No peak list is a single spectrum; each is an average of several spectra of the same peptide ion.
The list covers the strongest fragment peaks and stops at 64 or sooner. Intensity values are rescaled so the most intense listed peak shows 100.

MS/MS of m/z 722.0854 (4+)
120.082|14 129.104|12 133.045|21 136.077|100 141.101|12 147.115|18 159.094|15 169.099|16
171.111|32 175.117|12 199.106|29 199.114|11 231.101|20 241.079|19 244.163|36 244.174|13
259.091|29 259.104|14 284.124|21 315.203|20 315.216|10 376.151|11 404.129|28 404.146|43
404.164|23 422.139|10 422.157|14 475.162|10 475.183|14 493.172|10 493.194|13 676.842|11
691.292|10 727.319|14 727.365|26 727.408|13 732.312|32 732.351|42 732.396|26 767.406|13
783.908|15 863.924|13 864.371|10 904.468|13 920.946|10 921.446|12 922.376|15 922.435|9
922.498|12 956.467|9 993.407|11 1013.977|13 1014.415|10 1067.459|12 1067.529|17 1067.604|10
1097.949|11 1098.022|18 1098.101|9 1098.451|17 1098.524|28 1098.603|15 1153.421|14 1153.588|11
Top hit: EEYAPTPADANC(cam)LTWVYHSHIDAPK [0.99]
PTMs: carbamidomethylation on C12
Share of listed intensity explained: 64%
Order taken from the database: P5-T6, P7-A8, W15-V16, S19-D22
Assigned peaks:
136.08	imm Y
404.15	b3-H2O
732.35	y19+++
244.16	y2
171.11	int. PT-CO
199.11	int. PT
259.09	b2
1098.52	y19++ iso1
727.37	y12++
133.05	imm C(cam)
284.12	int. PAD
315.20	y3
231.10	a2
241.08	b2-H2O
1098.02	y19++
147.12	y1
1067.53	y9
169.10	int. AP
159.09	imm W
783.91	y13++
475.18	b4-H2O
422.16	b3
767.41	y7
493.19	b4
863.92	y14++
1013.98	y17++
904.47	y8
129.10	y1-H2O
141.10	int. AP-CO
921.45	y15++ iso1
676.84	y11++
691.29	b6
920.95	y15++
956.47	y16++

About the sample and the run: Sample: Homo sapiens. Fragmentation = HCD.